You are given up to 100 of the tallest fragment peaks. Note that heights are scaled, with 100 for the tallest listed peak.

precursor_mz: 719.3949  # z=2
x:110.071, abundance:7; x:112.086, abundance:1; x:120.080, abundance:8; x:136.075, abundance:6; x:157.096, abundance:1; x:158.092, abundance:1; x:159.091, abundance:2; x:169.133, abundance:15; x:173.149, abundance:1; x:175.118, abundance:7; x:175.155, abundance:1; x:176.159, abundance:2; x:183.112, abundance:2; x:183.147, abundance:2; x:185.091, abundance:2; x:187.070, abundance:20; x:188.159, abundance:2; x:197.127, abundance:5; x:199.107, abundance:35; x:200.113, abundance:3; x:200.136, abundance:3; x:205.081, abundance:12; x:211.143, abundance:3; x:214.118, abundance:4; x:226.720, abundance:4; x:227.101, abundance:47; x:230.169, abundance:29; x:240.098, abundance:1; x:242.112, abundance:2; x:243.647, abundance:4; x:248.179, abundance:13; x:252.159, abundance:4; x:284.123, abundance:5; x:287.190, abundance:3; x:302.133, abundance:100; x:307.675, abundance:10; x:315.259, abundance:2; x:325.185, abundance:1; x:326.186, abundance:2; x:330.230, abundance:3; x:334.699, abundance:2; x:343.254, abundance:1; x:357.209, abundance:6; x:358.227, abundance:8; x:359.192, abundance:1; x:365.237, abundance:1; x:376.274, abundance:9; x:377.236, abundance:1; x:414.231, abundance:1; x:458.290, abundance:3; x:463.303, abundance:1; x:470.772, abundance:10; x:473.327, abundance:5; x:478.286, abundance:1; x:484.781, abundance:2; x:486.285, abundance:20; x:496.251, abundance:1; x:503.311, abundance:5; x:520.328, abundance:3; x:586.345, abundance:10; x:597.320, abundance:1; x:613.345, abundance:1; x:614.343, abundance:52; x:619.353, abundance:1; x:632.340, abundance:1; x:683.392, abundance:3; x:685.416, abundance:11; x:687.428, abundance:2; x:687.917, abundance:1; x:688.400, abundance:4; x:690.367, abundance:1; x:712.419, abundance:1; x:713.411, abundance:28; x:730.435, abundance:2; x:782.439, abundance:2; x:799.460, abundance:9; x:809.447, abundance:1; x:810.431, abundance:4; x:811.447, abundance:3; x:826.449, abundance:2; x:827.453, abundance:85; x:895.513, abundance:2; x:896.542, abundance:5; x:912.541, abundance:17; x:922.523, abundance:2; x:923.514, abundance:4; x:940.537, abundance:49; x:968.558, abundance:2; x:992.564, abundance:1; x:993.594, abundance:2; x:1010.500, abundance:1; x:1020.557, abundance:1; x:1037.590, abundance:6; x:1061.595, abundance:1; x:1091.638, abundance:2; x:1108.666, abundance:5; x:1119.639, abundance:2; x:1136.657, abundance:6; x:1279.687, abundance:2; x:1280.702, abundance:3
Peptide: (tmt)-GAQQVNLPVPEG [99%]
Elemental formula: C60[13C]4H105N16[15N]O20 | Calculated monoisotopic mass: 1436.7826 Da | Matched intensity: 77% | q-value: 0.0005 | From protein: Ribulose bisphosphate carboxylase/oxygenase activase, chloroplastic (RCA, P10896) | Position in protein: 439-450 | Organism: Arabidopsis thaliana | Termini: one end was not made by the enzyme
Peaks accounted for: int(PV-CO) (169.133), int(LP-CO) (183.147), y2-H2O+ (187.070), int(PV) (197.127), int(PE-CO) (199.107), int(PE-CO) isotope (200.113), y2+ (205.081), int(LP) (211.143), int(VN) (214.118), int(PE) (227.101), tag ion (230.169), y3-H2O+ (284.123), b1+ (287.190), y3+ (302.133), int(NLP) (325.185), a2+ (330.230), b2+ (358.227), a3+ (458.290), b3+ (486.285), a4+ (586.345), b4-NH3+ (597.320), b4+ (614.343), a5+ (685.416), b5+ (713.411), a6+ (799.460), b6-H2O+ (809.447), b6-NH3+ (810.431), b6-NH3+ isotope (811.447), b6+ (827.453), a7+ (912.541), b7-H2O+ (922.523), b7-NH3+ (923.514), b7+ (940.537), b8-NH3+ (1020.557), b8+ (1037.590), a9+ (1108.666), b9-NH3+ (1119.639), b9+ (1136.657)

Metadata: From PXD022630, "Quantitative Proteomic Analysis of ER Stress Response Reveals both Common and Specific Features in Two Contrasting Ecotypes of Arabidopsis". Taxon: Arabidopsis thaliana. Sample details: material: whole seedlings. The protein sample was treated with trypsin for digestion. The spectra come from Q Exactive, and fragmentation was by HCD.